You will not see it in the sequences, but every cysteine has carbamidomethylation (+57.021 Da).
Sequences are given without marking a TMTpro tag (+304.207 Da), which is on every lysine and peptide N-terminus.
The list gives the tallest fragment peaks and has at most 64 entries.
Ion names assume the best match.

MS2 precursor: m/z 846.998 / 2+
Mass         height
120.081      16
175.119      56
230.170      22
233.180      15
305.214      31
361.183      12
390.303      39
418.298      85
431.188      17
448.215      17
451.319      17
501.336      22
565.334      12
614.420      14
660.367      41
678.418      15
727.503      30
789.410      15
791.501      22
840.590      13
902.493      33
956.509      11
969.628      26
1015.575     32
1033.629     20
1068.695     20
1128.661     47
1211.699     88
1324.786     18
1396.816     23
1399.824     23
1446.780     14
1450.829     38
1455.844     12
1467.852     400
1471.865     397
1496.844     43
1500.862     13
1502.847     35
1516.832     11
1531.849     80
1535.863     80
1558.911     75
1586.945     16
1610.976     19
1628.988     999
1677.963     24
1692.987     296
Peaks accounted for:
y1	175.119
intact tag	305.214
y3	361.183
a1	390.303
b1	418.298
y4-17	431.188
y4	448.215
b2-64	501.336
b2	565.334
b3-64	614.420
y6	660.367
b3	678.418
b4-64	727.503
y7	789.410
b4	791.501
b5-64	840.590
y8	902.493
b6-64	969.628
y9	1015.575
b6	1033.629
b7-64	1068.695
y10	1128.661
y11-64	1211.699
b11-18	1500.862
precursor	1692.987
Match: LM[Oxidation]LLLEVISGER
How sure: probable, 90%
Modifications: oxidation on M2; Molecular formula: C69[13C]7H134N16[15N]2O22S; Cleavages seen: 9 of 11; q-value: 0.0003; Residues the ladder does not order: V7-I8, G10-E11

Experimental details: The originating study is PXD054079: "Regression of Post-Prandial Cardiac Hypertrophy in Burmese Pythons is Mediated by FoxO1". Derived from Python bivittatus. The study asks how post-prandial cardiac hypertrophy in Burmese pythons regresses during fasting after a meal. Python ventricular tissue from several feeding timepoints (2 pythons per timepoint, 2 preparations per ventricle) was profiled by TMT-based proteomics alongside transcriptomics, and FoxO1 function was tested in cultured cardiomyocytes treated with post-fed python plasma. Conditions of this sample: material: heart ventricle tissue; mixed: pooled feeding timepoints (TMT multiplex). Digest: trypsin. MS/MS acquired on Q Exactive HF-X. Processing: isotope clusters collapsed and converted to charge 1; other peaks left as measured.